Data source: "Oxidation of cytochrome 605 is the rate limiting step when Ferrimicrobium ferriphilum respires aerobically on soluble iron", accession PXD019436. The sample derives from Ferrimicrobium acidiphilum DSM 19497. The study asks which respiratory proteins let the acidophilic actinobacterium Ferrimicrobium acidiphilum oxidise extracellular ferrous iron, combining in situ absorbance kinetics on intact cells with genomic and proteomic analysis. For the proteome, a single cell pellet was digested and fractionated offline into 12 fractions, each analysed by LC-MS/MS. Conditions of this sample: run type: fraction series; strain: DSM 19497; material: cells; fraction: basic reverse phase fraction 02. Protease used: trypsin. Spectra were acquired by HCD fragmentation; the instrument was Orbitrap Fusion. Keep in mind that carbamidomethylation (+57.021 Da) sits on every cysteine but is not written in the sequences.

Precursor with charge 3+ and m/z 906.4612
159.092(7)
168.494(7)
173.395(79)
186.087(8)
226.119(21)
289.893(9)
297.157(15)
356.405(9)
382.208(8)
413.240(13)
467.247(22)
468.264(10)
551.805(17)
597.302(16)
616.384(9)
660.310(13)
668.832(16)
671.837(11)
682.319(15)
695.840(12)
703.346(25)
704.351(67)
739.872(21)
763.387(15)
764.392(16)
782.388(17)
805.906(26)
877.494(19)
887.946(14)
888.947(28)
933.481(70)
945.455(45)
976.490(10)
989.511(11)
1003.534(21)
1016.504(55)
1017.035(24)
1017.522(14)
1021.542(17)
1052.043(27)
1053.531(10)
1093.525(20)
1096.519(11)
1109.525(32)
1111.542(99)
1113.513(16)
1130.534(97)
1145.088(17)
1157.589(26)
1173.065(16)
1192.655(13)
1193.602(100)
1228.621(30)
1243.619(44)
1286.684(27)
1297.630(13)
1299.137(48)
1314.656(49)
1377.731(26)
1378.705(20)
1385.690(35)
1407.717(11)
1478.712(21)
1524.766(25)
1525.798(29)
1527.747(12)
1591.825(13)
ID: HQGTIINLGSVAGEFPYPGGNVYGAAK
Confidence: 60%
Neutral mass: 2716.362 Da
Fragment matches: y10 = 933.48, y10^2 = 467.25, y12 = 1193.60, y12^2 = 597.30, b7 = 764.39, b8 = 877.49, b10 = 1021.54, b14 = 1377.73, b15 = 1524.77, b10-18 = 1003.53, b11-18^2 = 551.81, b20-18^2 = 989.51